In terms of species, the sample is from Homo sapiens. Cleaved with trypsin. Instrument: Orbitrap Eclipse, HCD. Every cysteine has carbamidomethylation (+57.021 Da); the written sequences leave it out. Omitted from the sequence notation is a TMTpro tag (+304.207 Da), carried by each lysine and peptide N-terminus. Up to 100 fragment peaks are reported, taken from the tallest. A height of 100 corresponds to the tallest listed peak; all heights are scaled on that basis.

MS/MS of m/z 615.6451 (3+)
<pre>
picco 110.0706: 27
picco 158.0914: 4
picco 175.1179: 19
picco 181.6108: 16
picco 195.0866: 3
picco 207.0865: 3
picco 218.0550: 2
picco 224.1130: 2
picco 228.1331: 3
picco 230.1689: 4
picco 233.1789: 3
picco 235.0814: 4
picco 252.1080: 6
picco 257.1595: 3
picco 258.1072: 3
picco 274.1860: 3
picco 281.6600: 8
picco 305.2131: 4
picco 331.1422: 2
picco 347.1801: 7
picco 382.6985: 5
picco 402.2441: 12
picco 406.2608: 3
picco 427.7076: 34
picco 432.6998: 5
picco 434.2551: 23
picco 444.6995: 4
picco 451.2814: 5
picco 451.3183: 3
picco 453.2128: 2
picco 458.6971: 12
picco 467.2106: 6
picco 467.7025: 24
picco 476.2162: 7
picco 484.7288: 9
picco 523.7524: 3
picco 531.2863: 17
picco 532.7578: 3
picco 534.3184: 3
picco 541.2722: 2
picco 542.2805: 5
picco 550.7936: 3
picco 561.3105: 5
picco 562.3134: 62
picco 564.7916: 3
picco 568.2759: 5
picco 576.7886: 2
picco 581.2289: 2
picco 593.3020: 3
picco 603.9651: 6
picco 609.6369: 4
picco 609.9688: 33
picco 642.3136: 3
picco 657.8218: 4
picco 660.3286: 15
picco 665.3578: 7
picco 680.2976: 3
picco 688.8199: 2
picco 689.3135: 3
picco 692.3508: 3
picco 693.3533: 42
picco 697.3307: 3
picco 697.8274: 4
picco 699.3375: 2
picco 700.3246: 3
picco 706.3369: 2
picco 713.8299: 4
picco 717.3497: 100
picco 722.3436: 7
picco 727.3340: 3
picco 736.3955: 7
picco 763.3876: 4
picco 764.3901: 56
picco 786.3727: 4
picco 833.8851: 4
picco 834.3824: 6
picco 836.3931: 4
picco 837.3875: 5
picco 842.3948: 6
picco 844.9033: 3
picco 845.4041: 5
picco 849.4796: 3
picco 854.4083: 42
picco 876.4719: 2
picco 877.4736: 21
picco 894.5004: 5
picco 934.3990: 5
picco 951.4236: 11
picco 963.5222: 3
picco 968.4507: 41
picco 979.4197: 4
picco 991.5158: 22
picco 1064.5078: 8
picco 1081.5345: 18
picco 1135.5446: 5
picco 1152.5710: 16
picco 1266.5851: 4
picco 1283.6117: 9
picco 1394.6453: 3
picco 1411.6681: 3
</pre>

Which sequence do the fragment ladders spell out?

Neutral mass 1843.913 Da (precursor m/z 615.6451, 3+).

y ions read from the C-terminal end; the starting point is water plus a proton (19.018):
y1 175.1179: +156.1001 = R
y2 274.1860: +99.0681 = V
y3 402.2441: +128.0581 = Q
y4 531.2863: +129.0422 = E
y5 660.3286: +129.0423 = E
y6 717.3497: +57.0211 = G
y7 854.4083: +137.0586 = H
y8 968.4507: +114.0424 = N
y9 1081.5345: +113.0838 = L/I
y10 1152.5710: +71.0365 = A
y11 1283.6117: +131.0407 = M
y12 1411.6681: +128.0564 = Q
Going from the last y ion to the whole peptide (MH+): 433.25 = E with the terminal +304.21

b ladder (N-terminus first), start = proton (1.007):
b1 434.2551: +433.2478 = E with the terminal +304.21
b2 562.3134: +128.0583 = Q
b3 693.3533: +131.0399 = M
b4 764.3901: +71.0368 = A
b5 877.4736: +113.0835 = L/I
b6 991.5158: +114.0422 = N

matched_peptide = EQMALNHGEEQVR; calculated_mass = 1843.917 Da. Note that the steps do not separate L from I.

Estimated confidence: 0.99
Assignments:
* 110.07 = imm(H)
* 158.09 = y1-NH3
* 175.12 = y1
* 195.09 = internal HG
* 224.11 = internal NH-CO
* 228.13 = internal LN
* 252.11 = internal NH
* 257.16 = y2-NH3
* 258.11 = internal EQ
* 274.19 = y2
* 305.21 = whole tag
* 331.14 = internal QMA
* 402.24 = y3
* 406.26 = a1
* 427.71 = y7^2
* 434.26 = b1
* 476.22 = y8-NH3^2
* 484.73 = y8^2
* 531.29 = y4
* 532.76 = y9-NH3^2
* 534.32 = a2
* 541.27 = y9^2
* 562.31 = b2
* 564.79 = b7^2
* 568.28 = y10-NH3^2
* 576.79 = y10^2
* 593.30 = b8^2
* 609.64 = p-H2O^3
* 609.97 = p-NH3^3
* 642.31 = y11^2
* 657.82 = b9^2
* 660.33 = y5
* 665.36 = a3
* 693.35 = b3
* 697.33 = y12-H2O^2
* 697.83 = y12-NH3^2
* 699.34 = y6-H2O
* 700.32 = y6-NH3
* 706.34 = y12^2
* 713.83 = b10-NH3^2
* 717.35 = y6
* 722.34 = b10^2
* 736.40 = a4
* 764.39 = b4
* 786.37 = b11^2
* 836.39 = y7-H2O
* 837.39 = y7-NH3
* 849.48 = a5
* 854.41 = y7
* 877.47 = b5
* 951.42 = y8-NH3
* 963.52 = a6
* 968.45 = y8
* 991.52 = b6
* 1064.51 = y9-NH3
* 1081.53 = y9
* 1135.54 = y10-NH3
* 1152.57 = y10
* 1266.59 = y11-NH3
* 1283.61 = y11
* 1394.65 = y12-NH3
* 1411.67 = y12